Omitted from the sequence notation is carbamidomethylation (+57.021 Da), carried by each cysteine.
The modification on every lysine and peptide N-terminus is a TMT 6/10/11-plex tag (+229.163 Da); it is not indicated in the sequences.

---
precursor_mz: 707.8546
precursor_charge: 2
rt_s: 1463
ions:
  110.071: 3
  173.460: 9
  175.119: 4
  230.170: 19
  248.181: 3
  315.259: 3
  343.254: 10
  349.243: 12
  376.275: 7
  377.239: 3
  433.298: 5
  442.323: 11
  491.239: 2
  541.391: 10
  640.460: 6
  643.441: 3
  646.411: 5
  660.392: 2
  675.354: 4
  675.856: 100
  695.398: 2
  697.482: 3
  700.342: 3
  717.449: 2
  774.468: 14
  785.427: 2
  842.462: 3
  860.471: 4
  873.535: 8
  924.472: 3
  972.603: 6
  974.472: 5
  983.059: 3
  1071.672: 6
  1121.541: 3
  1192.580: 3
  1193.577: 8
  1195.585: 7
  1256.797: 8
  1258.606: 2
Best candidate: FM(ox)SIAEQMGR (90%)
Mods: oxidation on M2; Molecular formula: C57[13C]4H100N15[15N]O18S2; Theoretical neutral mass: 1413.6947 Da; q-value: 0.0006; From protein: 5-oxoprolinase (OPLAH, O14841); Protein positions: 745-754; Species: Homo sapiens; Measured neutral mass: 1413.695 Da; Order not fixed by the main ion series: M2-E6, Q7-G9
Peak assignments: precursor-CH4SO(2+) = 675.856, whole tag = 230.170, a1 = 349.243, y9-CH4SO = 974.472, y1 = 175.119, b6-CH4SO = 860.471, b1 = 377.239, b6 = 924.472, y4 = 491.239, b4-CH4SO = 660.392
Likely also present: LVVVGAGGVGK, charge 2, m/z 707.46; its peaks: y1 = 376.275, y2 = 433.298, b2 = 442.323, b3 = 541.391, b4 = 640.460, y5 = 646.411, b5 = 697.482, y6 = 717.449, y7 = 774.468, y8 = 873.535, y9 = 972.603, y10 = 1071.672

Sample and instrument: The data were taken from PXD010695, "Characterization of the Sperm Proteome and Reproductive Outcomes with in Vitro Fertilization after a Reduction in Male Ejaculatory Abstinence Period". The specimen is from Homo sapiens. The sample: material: sperm from semen; clinical group: normal. Proteins were proteolysed with trypsin. Tandem mass spectra were obtained on Orbitrap Fusion by means of HCD fragmentation.